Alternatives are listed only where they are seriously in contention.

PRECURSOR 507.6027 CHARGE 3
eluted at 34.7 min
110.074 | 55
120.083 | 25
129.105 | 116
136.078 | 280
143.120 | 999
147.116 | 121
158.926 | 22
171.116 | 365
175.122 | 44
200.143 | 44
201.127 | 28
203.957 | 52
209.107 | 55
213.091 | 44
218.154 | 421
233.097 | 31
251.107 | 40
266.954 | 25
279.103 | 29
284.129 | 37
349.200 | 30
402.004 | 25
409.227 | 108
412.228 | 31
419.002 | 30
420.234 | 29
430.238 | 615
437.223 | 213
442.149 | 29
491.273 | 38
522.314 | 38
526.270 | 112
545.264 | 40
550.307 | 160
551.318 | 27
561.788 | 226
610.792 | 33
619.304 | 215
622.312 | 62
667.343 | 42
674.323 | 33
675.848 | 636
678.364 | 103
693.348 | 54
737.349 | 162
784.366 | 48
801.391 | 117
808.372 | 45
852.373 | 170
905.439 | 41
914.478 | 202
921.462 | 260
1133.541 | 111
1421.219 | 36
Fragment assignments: 218.154: y2, 430.238: y4, 545.264: y5, 801.391: y7, 914.478: y8, 526.270: y9++, 561.788: y10++, 619.304: y11++, 675.848: y12++, 171.116: b2, 784.366: y7-NH3, 610.792: y11-NH3++, 667.343: y12-NH3++, 143.120: a2, 110.074: imm H
Sequence: AVLDAHLKQDPN[+0.9840]AK 90% or AVLDAHLKQ[+0.9840]DPNAK 5%
Positional isomers that this scan does not fully resolve.
Bond coverage: 9 of 13
Protein match: S-adenosylmethionine synthase isoform type-1 (MAT1A, Q00266)
Position in protein: 40-53
Species: Homo sapiens
Measured neutral mass: 1519.786 Da

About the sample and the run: Sample from Homo sapiens. Fragmented by HCD.